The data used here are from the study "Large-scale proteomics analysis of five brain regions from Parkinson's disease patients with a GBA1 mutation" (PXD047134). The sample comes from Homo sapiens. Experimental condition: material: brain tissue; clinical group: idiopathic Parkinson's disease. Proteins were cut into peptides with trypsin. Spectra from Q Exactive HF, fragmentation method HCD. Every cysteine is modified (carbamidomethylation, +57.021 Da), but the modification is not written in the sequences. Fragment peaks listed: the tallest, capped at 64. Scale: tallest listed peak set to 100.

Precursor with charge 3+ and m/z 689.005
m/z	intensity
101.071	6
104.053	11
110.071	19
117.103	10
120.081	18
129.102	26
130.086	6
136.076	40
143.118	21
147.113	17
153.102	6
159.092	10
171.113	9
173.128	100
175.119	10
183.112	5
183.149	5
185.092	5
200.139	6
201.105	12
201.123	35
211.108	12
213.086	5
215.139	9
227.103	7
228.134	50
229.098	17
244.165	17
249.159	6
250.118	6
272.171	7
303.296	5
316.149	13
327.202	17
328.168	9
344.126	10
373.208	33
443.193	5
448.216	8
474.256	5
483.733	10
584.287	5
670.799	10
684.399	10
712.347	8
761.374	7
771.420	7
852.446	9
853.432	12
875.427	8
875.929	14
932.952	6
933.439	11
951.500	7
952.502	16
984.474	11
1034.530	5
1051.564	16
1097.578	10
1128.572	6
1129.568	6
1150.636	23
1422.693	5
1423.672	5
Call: SLDPMVYMNDKSPLTPEK
Probability correct: 99%
Modified residues: none
Molecular formula: C90H145N21O30S2
Calculated monoisotopic mass: 2063.9908 Da
Share of listed intensity explained: 45%
Bonds covered: 10 of 17
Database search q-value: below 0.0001
Protein match: Protein-tyrosine kinase 2-beta (PTK2B, Q14289)
Location: 828-845
Precursor neutral mass: 2063.993 Da
Residues whose order the peaks leave open: S1-L2, P4-M5, Y7-M8, N9-K11, P13-L14, P16-E17
Identified fragments:
y1	147.113
y3	373.208
y4	474.256
y6	684.399
y7	771.420
y10	1128.572
y12	1422.693
y13 2+	761.374
y15 2+	875.427
y16 2+	932.952
b2	201.123
b3	316.149
y1-H2O	129.102
y1-NH3	130.086
b2-H2O	183.112
a2	173.128
internal PMV	328.168
internal DPM	344.126
internal DPMV	443.193
Imm-M	104.053
Imm-Y	136.076
y15 2+ 13C	875.929
y10 13C	1129.568
Probable second peptide in the scan: VQVVVTVLDYDK, charge 2, m/z 689.39; its peaks: b2 228.134, b3 327.202, y7 853.432, y8 952.502, y9 1051.564, y10 1150.636